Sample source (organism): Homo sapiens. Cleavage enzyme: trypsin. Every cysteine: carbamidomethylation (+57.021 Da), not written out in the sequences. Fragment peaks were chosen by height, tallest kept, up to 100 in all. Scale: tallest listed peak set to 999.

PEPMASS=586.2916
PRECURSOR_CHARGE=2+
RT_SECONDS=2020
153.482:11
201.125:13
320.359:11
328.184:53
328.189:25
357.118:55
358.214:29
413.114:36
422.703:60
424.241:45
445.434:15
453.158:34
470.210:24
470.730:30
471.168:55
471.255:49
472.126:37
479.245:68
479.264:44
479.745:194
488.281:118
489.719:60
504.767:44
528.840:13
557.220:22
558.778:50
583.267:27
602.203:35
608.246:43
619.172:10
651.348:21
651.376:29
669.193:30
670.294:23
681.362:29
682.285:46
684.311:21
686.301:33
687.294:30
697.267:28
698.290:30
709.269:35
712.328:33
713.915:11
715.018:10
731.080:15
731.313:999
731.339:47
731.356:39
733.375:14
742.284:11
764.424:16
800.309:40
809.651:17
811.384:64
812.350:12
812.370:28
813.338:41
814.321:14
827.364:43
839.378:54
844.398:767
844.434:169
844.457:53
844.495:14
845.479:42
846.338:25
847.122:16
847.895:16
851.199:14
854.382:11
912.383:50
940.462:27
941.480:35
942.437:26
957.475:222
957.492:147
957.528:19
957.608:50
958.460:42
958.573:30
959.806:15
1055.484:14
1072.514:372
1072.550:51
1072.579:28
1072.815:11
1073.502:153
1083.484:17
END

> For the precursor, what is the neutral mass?
1170.569 Da. Working: subtract the proton mass 1.00728 from the m/z, then multiply by 2.

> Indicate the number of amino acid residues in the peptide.
Its length is 9 residues.

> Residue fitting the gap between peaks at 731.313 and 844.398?
A difference of 113.085 is observed; it matches leucine or isoleucine (L/I), residue mass 113.084.

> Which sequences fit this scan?
VDILY[Phospho]NNIK
ID confidence: near certain

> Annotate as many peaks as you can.
328.189,b3
422.703,y6^2
470.210,ILY[Phospho] internal
470.730,y7-17^2
471.168,LY[Phospho]N internal
471.255,y4-17
472.126,Y[Phospho]NN internal
479.245,y7^2
488.281,y4
684.311,b5
731.313,y5
827.364,y6-17
844.398,y6
912.383,b7
940.462,y7-17
957.475,y7
1055.484,y8-17
1072.514,y8

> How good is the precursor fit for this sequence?
Error in ppm: 0.0 (calculated m/z 586.2916).

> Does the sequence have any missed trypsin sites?
It has none.

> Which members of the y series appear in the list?
y4, y5, y6, y7 and y8.